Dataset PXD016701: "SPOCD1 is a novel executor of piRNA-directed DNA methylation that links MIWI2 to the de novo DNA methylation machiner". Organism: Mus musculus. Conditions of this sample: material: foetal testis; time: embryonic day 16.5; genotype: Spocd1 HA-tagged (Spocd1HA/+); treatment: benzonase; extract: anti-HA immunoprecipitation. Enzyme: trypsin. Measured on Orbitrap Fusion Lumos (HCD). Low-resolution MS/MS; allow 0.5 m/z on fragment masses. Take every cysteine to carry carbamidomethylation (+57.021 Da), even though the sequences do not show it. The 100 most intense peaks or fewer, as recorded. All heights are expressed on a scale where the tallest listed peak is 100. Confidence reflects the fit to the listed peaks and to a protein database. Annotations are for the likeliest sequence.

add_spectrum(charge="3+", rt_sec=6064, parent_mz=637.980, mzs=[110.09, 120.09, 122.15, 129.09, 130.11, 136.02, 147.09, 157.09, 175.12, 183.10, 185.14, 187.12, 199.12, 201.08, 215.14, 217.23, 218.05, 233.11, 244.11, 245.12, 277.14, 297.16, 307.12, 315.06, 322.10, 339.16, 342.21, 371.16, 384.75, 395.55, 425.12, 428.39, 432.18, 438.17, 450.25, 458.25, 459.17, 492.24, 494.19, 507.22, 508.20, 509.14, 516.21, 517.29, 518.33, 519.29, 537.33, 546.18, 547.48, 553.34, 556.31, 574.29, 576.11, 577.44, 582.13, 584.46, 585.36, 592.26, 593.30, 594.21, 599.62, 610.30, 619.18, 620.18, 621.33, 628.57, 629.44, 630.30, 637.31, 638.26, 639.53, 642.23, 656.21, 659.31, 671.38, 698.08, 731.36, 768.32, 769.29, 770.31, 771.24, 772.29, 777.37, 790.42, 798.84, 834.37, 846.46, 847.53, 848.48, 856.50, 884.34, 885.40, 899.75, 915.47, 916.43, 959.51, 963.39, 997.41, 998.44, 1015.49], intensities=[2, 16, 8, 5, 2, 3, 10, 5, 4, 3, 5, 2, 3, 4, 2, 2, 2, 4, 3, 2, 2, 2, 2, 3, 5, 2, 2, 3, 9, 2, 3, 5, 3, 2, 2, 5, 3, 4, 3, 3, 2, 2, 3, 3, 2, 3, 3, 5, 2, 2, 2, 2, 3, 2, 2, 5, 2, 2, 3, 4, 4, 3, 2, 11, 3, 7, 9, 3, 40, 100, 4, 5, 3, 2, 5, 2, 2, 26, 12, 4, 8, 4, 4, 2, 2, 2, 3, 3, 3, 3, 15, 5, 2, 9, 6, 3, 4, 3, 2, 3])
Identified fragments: 768.32 is y6, 120.09 is immonium F, 884.34 is b9, 769.29 is y6 isotope, 620.18 is y10-H2O++ or y10-NH3++, 384.75 is y6++, 915.47 is y7, 771.24 is b8, 916.43 is y7 isotope, 885.40 is b9 isotope, 157.09 is y1-H2O, 671.38 is y5, 772.29 is b8 isotope, 175.12 is y1, 425.12 is b4, 997.41 is b10, 656.21 is b7, 494.19 is b5-H2O, 136.02 is immonium Y, 110.09 is immonium H, 998.44 is b10 isotope
Candidates:
1. ASEHSSGDLIFPSYFVR (98%)
Modified residues: none
Chemical formula: C87H126N22O27
Intensity explained: 29%
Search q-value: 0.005
Protein: Vacuolar protein sorting 13D (Vps13d, B1ART2)
Protein positions: 2179-2195
Protein's organism: Mus musculus
Order not fixed by the main ion series: A1-H4, S5-G7, S13-V16